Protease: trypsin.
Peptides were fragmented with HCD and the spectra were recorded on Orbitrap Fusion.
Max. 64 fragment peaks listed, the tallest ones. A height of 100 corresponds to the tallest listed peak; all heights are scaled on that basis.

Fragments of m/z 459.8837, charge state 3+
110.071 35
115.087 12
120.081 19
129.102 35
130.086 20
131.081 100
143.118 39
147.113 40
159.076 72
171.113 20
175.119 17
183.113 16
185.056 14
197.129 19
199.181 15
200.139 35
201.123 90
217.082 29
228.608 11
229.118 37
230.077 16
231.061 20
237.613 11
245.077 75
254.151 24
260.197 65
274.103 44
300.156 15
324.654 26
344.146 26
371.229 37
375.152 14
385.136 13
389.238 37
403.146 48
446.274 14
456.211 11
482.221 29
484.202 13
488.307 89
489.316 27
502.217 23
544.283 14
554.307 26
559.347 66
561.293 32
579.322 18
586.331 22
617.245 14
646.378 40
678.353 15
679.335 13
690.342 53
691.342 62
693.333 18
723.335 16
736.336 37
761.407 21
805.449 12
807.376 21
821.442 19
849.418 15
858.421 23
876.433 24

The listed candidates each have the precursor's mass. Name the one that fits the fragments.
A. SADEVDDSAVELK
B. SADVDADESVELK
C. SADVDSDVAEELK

The answer is A. A count of matched b and y ions gives 13 for A, 6 for B and 5 for C.

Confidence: 0.99
Explained peaks: 147.11 y1+, 260.20 y2+, 389.24 y3+, 488.31 y4+, 559.35 y5+, 646.38 y6+, 761.41 y7+, 876.43 y8+, 159.08 b2+, 274.10 b3+, 403.15 b4+, 502.22 b5+, 617.25 b6+, 129.10 y1-H2O+, 130.09 y1-NH3+, 371.23 y3-H2O+, 858.42 y8-H2O+, 385.14 b4-H2O+, 484.20 b5-H2O+, 131.08 a2+, 375.15 a4+, 143.12 internal-AV-CO, 171.11 internal-AV, 201.12 internal-EV-CO, 217.08 internal-DE-CO, 229.12 internal-EV, 231.06 internal-DD, 245.08 internal-DE, 300.16 internal-AVE, 344.15 internal-DEV